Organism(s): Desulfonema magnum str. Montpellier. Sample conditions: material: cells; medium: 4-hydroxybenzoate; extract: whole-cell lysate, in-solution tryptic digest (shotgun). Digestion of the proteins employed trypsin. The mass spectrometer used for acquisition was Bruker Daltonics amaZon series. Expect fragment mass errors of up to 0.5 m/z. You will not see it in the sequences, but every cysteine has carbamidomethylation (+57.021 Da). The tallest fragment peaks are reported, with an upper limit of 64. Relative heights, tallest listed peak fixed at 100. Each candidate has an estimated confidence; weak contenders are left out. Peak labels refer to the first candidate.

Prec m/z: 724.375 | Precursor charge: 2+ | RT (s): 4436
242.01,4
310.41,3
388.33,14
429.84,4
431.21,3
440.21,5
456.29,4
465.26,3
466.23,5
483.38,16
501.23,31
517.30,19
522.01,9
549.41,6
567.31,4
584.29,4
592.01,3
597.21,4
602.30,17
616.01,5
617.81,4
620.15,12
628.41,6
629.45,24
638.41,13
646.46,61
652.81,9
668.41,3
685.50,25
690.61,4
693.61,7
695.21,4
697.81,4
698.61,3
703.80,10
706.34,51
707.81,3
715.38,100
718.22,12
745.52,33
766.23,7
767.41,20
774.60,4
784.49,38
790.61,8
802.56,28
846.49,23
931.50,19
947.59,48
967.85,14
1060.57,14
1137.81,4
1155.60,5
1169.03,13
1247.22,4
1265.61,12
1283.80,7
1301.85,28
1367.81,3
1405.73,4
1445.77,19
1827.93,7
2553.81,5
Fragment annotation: 388.33 -> y3 or b4 | 465.26 -> y8-H2O²⁺ | 483.38 -> b5-H2O | 501.23 -> b5 | 517.30 -> y4 | 522.01 -> y9-H2O²⁺ | 584.29 -> b6-H2O | 602.30 -> b6 | 628.41 -> y5-H2O | 629.45 -> y5-NH3 or y11-H2O²⁺ | 638.41 -> y11²⁺ | 646.46 -> y5 | 685.50 -> b7-H2O | 715.38 -> precursor-H2O²⁺ | 745.52 -> y6 | 774.60 -> a8 | 784.49 -> b8-H2O | 802.56 -> b8 | 846.49 -> y7 | 931.50 -> b9 | 947.59 -> y8 | 1060.57 -> y9 or b10 | 1155.60 -> b11-H2O | 1283.80 -> b12-H2O | 1301.85 -> b12
Candidates, best first:
1) ATTNLTTVEELQK	0.99
PTMs: none; Formula: C61H106N16O24; Intensity explained: 67%; Bonds covered: 7 of 12; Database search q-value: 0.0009; Source protein: Thioredoxin family protein (dnm_065550, A0A975GR18); Protein positions: 2-14; Taxon: Desulfonema magnum; Observed mass: 1446.735 Da